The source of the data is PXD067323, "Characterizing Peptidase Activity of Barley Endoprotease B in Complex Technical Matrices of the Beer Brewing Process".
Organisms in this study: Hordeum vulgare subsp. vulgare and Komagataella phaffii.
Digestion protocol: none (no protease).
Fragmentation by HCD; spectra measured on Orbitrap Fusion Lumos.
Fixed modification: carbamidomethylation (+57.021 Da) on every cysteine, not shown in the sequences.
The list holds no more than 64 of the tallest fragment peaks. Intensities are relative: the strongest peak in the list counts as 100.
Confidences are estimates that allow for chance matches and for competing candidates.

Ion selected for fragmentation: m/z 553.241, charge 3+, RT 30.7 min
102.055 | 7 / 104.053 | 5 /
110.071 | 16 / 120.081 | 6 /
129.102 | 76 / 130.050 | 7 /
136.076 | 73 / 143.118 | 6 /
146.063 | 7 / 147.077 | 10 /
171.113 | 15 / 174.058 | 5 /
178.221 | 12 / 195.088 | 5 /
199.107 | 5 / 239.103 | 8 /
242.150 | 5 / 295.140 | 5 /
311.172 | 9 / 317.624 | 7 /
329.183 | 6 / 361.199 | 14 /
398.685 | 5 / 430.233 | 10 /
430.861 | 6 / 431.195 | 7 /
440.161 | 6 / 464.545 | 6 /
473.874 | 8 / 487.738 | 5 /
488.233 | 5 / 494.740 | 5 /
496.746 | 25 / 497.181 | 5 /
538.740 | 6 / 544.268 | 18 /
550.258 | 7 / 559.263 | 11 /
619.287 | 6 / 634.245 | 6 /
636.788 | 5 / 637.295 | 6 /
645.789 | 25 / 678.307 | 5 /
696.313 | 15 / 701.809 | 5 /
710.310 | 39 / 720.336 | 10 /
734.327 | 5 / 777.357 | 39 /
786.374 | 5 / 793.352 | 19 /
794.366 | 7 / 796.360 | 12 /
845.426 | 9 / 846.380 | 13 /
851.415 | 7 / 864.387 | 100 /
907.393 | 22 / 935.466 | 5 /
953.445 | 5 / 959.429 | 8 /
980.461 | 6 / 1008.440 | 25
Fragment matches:
239.103 → y2
953.445 → y8
678.307 → y12²⁺
174.058 → b1
440.161 → b3
497.181 → b4
634.245 → b5
317.624 → b5²⁺
538.740 → b9²⁺
645.789 → b11²⁺
710.310 → b12²⁺
720.336 → y6-H2O
734.327 → y13-NH3²⁺
636.788 → b11-H2O²⁺
146.063 → a1
102.055 → immonium E
104.053 → immonium M
110.071 → immonium H
136.076 → immonium Y
637.295 → b11-H2O²⁺+i
Proposed sequence: [Acetyl]-MEHGHATNRVDEYG - very high
Formula: C68H100N22O25S
Matched intensity: 29%
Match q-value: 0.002
Precursor neutral mass: 1656.701 Da
Order not shown by the fragments: T7-R9, V10-D11, Y13-G14